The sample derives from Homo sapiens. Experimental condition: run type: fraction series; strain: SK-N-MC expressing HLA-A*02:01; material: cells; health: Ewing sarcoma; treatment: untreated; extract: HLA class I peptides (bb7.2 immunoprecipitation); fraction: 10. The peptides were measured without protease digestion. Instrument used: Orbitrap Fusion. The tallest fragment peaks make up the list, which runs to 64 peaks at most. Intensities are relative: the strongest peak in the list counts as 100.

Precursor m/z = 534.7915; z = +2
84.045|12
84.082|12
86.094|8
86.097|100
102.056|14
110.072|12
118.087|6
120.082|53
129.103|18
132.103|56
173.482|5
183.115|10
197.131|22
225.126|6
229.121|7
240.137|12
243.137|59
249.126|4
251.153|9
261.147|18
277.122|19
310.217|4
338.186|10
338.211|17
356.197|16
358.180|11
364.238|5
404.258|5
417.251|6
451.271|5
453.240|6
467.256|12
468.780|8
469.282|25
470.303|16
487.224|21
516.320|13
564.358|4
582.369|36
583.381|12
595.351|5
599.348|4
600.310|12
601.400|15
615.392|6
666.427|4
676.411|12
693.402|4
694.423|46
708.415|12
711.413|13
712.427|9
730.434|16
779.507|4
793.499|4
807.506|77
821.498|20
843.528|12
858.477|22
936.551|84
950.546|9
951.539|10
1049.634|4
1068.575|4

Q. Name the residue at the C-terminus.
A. V (valine).

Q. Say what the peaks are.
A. 118.087 is y1, 356.197 is y3, 469.282 is y4, 582.369 is y5, 711.413 is y6, 858.477 is y7, 358.180 is b3, 487.224 is b4, 600.310 is b5, 338.186 is y3-18, 451.271 is y4-18, 564.358 is y5-18, 693.402 is y6-18, 467.256 is b8-18^2, 84.045 is a1, 183.115 is a2, 364.238 is internal LLH, 86.097 is immonium L/I, 102.056 is immonium E, 110.072 is immonium H, 120.082 is immonium F

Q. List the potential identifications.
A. [-17.0265]-QVFELLHTV
Confidence in the match: 99%

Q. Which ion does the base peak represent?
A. The annotation at m/z 86.097 is immonium L/I, which stands for the immonium ion of leucine or isoleucine.

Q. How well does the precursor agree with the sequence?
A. The calculated m/z equals 534.7898; accordingly, the error equals +3.1 ppm.

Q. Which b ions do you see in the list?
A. b3, b4 and b5.